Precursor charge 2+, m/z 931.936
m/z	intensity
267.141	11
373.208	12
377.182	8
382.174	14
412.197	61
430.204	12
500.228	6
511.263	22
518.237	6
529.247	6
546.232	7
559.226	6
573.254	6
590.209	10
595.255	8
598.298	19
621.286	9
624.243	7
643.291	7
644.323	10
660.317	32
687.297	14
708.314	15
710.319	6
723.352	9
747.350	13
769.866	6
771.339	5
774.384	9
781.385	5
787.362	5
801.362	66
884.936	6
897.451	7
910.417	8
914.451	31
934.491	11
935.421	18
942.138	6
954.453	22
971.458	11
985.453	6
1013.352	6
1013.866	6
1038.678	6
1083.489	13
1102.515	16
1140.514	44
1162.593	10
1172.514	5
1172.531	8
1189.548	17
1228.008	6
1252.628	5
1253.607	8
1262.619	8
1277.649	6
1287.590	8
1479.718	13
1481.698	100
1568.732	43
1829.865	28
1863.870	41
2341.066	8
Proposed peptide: FFSPMLGEFVSETESR, 99%
Mods: none; Theoretical neutral mass: 1861.8557 Da; Explained intensity: 29%; Backbone bonds with an ion: 8 of 15; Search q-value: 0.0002; Source protein: Fibrinogen alpha chain (FGA, P02671); Precursor neutral mass: 1861.857 Da; Termini: one end was not made by the enzyme; Order taken from the database: P4-M5, F9-V10, E12-R16
What each peak is: 621.29 [y_5], 708.31 [y_6], 954.45 [y_8], 1083.49 [y_9], 1140.51 [y_10], 1253.61 [y_11], 1481.70 [y_13], 1568.73 [y_14], 382.17 [b_3], 723.35 [b_6]

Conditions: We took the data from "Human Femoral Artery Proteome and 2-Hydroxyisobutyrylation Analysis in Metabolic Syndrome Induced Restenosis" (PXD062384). Organism of origin: Homo sapiens. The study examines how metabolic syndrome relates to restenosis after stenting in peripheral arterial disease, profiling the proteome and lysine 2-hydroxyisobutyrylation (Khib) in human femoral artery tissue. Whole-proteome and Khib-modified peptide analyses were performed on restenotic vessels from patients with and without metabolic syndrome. The proteins underwent trypsin digestion. The peptides were measured on timsTOF Pro. Fragments with a clear isotope pattern were recalculated as singly charged ions.